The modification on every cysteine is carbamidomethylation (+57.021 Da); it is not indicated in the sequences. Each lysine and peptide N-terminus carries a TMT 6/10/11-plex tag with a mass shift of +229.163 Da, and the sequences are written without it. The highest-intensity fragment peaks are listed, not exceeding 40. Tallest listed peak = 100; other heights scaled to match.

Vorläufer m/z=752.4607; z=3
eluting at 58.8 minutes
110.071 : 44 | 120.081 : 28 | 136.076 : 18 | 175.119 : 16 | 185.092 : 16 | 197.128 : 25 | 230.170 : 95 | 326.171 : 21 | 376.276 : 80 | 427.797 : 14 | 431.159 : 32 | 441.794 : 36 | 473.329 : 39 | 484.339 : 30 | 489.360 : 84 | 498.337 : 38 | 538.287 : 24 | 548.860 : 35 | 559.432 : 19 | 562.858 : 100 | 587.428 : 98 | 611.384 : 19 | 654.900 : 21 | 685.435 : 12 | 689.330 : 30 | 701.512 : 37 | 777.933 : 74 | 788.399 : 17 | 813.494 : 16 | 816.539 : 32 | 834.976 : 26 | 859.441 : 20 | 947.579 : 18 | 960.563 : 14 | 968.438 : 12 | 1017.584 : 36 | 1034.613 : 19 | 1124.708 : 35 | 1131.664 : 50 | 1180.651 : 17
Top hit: KPPTLEPSMDIVLK
Assignment confidence: 0.99
Theoretical neutral mass: 2254.3579 Da | Error: +1.0 ppm | Explained intensity: 71% | From protein: Ribosome-binding protein 1 (Rrbp1, Q99PL5) | Protein positions: 1299-1312 | Protein's organism: Mus musculus | Measured neutral mass: 2254.360 Da | Order not fixed by the main ion series: P2-T4, I11-V12
Matched peaks: 185.092: internal-PS, 230.170: tag ion, 376.276: y1, 431.159: internal-PSMD, 441.794: b4 2+, 489.360: y2, 498.337: b5 2+, 538.287: internal-PPTLE, 559.432: a1, 562.858: b6 2+, 587.428: b1, 611.384: b7 2+, 654.900: b8 2+, 701.512: y4, 777.933: b10 2+, 816.539: y5, 834.976: y13 2+, 947.579: y6, 1017.584: y7-NH3, 1034.613: y7, 1124.708: b6, 1131.664: y8

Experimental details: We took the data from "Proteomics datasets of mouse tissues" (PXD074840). Source species: Mus musculus. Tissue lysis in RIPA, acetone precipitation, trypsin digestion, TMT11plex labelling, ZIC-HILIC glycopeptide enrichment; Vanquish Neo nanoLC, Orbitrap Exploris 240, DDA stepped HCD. Recorded for this sample: strain: C57BL/6N; sex: male and female mixed in TMT set. Proteolysis was carried out with trypsin. MS instrument: Orbitrap Exploris 240 | fragmentation: HCD.